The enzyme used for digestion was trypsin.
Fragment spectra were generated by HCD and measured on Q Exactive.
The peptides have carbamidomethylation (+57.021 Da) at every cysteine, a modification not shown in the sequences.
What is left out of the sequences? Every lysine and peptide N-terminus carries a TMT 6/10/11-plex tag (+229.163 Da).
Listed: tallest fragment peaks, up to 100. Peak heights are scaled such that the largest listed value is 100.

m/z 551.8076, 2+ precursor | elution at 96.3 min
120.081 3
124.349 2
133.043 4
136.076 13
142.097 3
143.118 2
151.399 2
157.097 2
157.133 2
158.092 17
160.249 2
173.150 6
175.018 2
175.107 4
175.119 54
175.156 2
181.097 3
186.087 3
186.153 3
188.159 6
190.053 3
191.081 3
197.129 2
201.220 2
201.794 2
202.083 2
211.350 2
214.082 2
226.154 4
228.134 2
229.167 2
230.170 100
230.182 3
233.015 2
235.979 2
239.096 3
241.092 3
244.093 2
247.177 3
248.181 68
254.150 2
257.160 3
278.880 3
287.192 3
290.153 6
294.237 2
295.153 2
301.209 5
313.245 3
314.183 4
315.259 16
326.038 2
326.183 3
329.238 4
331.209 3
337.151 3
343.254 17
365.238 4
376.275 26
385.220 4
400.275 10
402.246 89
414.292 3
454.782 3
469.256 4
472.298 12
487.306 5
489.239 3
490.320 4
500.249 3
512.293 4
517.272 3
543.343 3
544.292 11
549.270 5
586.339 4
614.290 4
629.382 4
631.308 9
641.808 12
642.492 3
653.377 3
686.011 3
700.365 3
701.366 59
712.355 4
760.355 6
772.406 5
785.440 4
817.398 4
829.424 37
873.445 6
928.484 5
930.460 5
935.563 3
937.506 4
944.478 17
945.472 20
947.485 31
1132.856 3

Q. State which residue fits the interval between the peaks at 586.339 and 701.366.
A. The difference is 115.027, which corresponds to aspartate (D), residue mass 115.027.

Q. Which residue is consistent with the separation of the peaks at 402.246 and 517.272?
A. The distance between the peaks is 115.026, which fits the residue mass of aspartate (D), 115.027.

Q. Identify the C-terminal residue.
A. Arginine, i.e. R.

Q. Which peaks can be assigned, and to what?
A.
- 175.119: y1 +R
- 331.209: y3 +GV
- 402.246: y4 +A
- 517.272: y5 +D
- 760.355: y7 +Q(deam)N
- 343.254: b1 +I
- 472.298: b2 +Q(deam)
- 586.339: b3 +N
- 701.366: b4 +D
- 772.406: b5 +A
- 829.424: b6 +G
- 158.092: y1-NH3
- 257.160: y2-NH3
- 314.183: y3-NH3
- 385.220: y4-NH3
- 500.249: y5-NH3
- 614.290: y6-NH3
- 315.259: a1
- 157.097: internal-GV
- 228.134: internal-AGV
- 244.093: internal-Q(deam)N
- 230.170: whole tag

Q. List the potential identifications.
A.
- IQ(deam)NDAGVR 0.99

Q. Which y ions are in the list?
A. y1, y3, y4, y5 and y7.

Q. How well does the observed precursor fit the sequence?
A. +2.3 ppm, based on a calculated m/z of 551.8063.

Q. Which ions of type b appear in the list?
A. b1, b2, b3, b4, b5 and b6.